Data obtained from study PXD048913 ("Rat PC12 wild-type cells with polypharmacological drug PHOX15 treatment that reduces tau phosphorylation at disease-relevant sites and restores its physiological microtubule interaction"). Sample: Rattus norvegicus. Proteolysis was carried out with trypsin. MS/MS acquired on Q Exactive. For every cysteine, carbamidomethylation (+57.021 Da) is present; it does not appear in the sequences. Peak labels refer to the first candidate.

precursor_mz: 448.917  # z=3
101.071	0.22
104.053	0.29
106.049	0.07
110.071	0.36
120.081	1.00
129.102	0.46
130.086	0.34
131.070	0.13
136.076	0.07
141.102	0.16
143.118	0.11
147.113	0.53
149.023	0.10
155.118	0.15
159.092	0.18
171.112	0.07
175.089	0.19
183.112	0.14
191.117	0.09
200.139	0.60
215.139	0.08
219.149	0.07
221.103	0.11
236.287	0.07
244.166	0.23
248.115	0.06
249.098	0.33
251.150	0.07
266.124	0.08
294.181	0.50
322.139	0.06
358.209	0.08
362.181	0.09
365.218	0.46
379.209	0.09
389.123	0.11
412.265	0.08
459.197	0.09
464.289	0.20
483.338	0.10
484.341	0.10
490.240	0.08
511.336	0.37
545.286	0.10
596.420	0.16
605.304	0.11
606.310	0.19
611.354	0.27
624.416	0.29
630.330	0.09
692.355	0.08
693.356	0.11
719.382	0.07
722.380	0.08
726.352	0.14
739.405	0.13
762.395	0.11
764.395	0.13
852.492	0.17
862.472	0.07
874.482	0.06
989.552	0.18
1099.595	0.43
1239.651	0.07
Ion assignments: 147.113 (y1 +K), 294.181 (y2 +F), 365.218 (y3 +A), 183.112 (y3^2+), 464.289 (y4 +V), 611.354 (y5 +F), 739.405 (y6 +Q), 852.492 (y7 +L), 989.552 (y8 +H), 129.102 (y1-H2O), 130.086 (y1-NH3), 722.380 (y6-NH3), 200.139 (a2), 143.118 (internal VA-CO), 171.112 (internal VA), 251.150 (internal HL), 266.124 (internal QH), 379.209 (internal IQH), 101.071 (imm. Q), 110.071 (imm. H), 120.081 (imm. F)
Top hit: NIQHLQFVAFK
Est. probability: 0.99
Modifications: none; Monoisotopic mass: 1343.7350 Da; Share of listed intensity explained: 51%; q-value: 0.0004; Protein: L antigen family member 3 (Ctag2l2, M0R3X9); Location: 179-189; Precursor neutral mass: 1343.729 Da; Residues the ladder does not order: N1-Q3
Probably co-isolated: RVVGVLLGSWQK, charge 3, m/z 447.94; its peaks: 412.265 (b4), 511.336 (b5), 605.304 (y5), 624.416 (b6)